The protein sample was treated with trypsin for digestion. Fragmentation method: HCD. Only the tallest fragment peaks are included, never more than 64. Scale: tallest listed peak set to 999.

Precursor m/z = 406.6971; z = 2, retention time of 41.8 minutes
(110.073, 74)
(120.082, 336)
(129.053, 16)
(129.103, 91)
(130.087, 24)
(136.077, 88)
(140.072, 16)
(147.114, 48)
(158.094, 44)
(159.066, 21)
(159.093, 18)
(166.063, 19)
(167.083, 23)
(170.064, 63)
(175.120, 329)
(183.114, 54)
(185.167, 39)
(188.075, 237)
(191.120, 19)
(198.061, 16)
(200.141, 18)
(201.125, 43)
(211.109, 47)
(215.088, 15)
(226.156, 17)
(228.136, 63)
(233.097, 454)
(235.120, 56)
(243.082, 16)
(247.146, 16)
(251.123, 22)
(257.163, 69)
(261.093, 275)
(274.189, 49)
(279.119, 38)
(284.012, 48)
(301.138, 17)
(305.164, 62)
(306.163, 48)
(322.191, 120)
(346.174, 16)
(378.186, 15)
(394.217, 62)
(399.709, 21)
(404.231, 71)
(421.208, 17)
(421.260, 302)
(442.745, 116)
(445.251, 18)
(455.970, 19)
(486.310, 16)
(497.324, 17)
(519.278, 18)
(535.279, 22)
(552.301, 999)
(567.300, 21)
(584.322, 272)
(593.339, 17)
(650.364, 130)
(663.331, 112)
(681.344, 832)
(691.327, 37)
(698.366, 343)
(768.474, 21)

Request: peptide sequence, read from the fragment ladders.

The precursor sits at m/z 406.6971 with charge 2+, so the neutral mass is 811.380 Da.

y series, read from the C-terminus, beginning at water plus a proton (19.018):
y1 175.120: +156.102 = R
y2 274.189: +99.069 = V
y3 421.260: +147.071 = F
y4 552.301: +131.041 = M
y5 681.344: +129.043 = E
From: last y ion; to: whole peptide (MH+); difference: 131.04 = M

The spectrum matches MEMFVR, whose calculated mass is 811.372 Da.

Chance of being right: 99%
Assigned peaks:
* 120.08 = imm. F
* 158.09 = y1-NH3
* 175.12 = y1
* 233.10 = a2
* 243.08 = b2-H2O
* 247.15 = FV internal
* 251.12 = MF-CO internal
* 257.16 = y2-NH3
* 261.09 = b2
* 274.19 = y2
* 279.12 = MF internal
* 378.19 = MFV internal
* 404.23 = y3-NH3
* 421.26 = y3
* 535.28 = y4-NH3
* 552.30 = y4
* 663.33 = y5-H2O
* 681.34 = y5